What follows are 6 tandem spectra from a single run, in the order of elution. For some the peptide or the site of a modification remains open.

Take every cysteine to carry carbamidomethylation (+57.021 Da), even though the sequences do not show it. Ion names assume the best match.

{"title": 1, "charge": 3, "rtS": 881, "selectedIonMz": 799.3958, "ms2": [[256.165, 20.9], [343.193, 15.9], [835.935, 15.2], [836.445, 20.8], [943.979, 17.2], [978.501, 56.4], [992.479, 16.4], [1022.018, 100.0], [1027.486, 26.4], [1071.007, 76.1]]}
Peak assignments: no ion series assigned
Suggested sequence: unknown

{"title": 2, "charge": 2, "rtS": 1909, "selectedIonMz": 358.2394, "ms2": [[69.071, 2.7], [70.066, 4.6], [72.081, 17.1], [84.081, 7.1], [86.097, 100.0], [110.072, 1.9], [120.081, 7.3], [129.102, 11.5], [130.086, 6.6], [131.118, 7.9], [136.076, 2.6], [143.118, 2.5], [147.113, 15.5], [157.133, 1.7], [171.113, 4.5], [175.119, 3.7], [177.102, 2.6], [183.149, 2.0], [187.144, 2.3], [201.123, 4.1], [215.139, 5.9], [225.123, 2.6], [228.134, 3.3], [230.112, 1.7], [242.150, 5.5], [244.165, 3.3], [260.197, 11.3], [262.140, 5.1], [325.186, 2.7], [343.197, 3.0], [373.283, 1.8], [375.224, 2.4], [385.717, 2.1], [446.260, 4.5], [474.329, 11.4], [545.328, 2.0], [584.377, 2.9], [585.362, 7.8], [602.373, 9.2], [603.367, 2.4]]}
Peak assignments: no ion series assigned
Suggested sequence: unidentified

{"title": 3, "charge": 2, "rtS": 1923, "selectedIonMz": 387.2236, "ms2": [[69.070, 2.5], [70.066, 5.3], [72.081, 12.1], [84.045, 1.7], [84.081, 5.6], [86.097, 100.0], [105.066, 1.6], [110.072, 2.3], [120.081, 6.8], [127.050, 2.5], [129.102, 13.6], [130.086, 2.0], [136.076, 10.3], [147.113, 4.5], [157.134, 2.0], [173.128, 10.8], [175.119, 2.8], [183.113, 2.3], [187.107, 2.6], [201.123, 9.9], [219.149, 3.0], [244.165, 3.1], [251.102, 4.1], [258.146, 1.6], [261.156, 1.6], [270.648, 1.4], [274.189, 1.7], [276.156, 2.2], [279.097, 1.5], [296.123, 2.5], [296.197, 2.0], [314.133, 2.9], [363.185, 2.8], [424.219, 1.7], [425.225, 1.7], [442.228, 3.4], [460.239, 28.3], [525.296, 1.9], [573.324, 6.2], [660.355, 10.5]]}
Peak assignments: 70.066 imm P, 84.045 imm E-H2O, 84.081 imm K-NH3, 86.097 imm L/I, 129.102 y1-H2O+, 130.086 y1-NH3+, 147.113 y1+, 173.128 a2+, 183.113 b2-H2O+, 201.123 b2+, 258.146 y2-H2O+, 276.156 y2+, 296.123 internal-PSE-H2O, 296.197 b3-H2O+, 314.133 internal-PSE, 363.185 y3+, 442.228 y4-H2O+, 460.239 y4+, 573.324 y5+, 660.355 y6+
Suggested sequence: ISLPSEK
Reliability: 98%
Mods: none | Error: -0.5 ppm | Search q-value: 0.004

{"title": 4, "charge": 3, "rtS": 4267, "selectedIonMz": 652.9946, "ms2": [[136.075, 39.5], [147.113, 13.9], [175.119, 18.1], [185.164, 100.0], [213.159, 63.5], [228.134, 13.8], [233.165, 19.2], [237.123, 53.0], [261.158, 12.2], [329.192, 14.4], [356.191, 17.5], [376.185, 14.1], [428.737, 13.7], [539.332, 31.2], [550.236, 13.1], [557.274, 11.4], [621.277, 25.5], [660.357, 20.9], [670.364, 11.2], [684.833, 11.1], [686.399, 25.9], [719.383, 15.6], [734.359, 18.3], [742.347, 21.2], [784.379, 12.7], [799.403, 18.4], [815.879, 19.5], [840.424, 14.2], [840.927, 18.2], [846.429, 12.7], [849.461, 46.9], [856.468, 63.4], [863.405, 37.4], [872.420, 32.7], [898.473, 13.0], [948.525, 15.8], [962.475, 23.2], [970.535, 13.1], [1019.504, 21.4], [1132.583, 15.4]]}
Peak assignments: no ion series assigned
Suggested sequence: unidentified

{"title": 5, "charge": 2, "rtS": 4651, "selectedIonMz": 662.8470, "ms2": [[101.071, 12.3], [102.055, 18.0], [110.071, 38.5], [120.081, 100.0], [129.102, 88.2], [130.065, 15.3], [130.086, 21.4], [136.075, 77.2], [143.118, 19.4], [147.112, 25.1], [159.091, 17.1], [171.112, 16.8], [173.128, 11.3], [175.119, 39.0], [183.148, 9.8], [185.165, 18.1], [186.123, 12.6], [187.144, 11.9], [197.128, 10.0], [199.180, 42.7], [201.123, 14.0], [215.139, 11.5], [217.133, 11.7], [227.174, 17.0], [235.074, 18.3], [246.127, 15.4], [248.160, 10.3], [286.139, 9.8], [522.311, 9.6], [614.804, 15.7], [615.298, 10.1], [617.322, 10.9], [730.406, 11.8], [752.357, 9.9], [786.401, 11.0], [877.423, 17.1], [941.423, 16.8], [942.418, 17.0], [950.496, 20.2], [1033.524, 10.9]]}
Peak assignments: no ion series assigned
Suggested sequence: unknown

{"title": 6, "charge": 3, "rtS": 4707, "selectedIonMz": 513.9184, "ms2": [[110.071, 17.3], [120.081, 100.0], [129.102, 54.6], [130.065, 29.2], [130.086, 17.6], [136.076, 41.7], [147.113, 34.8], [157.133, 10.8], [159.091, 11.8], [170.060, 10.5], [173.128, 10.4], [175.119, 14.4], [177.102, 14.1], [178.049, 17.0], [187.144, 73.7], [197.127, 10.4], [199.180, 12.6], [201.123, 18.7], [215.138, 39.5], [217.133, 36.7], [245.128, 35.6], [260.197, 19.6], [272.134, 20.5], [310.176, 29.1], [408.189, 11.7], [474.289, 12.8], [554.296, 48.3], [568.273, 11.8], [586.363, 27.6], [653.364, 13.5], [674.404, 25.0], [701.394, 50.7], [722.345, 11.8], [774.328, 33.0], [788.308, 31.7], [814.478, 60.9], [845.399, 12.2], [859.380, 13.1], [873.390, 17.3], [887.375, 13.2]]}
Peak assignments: no ion series assigned
Suggested sequence: no confident match

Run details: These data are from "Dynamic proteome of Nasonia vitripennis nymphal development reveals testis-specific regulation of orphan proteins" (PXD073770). Organism(s): Nasonia vitripennis. The digest was prepared with trypsin. Data were collected on Q Exactive HF.